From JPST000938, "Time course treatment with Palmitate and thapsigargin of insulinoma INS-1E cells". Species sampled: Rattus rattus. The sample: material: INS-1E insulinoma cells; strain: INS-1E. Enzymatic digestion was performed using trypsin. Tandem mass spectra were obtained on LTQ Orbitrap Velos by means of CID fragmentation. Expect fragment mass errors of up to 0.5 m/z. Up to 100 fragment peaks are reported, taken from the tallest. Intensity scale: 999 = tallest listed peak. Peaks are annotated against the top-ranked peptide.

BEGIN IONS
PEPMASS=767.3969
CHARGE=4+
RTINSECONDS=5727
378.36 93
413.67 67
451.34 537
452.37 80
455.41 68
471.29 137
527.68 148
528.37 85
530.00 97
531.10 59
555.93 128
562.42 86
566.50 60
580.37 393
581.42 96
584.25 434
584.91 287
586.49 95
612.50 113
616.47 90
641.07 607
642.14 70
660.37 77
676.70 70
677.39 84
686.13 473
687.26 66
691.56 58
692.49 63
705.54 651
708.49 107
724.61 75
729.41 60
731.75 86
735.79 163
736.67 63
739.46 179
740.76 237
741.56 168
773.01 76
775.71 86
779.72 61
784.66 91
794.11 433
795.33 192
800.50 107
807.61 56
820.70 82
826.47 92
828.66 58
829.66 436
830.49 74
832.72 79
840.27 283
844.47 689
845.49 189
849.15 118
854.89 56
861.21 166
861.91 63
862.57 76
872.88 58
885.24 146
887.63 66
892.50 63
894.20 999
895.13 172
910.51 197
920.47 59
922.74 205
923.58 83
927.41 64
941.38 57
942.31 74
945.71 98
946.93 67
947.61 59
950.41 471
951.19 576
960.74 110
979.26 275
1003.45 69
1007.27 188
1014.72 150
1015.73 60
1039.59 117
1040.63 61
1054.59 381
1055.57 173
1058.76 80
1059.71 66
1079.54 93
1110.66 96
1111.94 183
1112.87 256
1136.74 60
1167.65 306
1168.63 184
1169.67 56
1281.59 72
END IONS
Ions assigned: b6^2 641.07; b5^2 584.25; b4 1054.59; b5 1167.65; b11^2 922.74; b5 M+1 1168.63; b4 M+1 1055.57; b10^2 849.15
Possible peptides:
1) [+304.2054]-DSK[+304.2054]DLLSLDTFSNDSIPLFEDS, low, 50%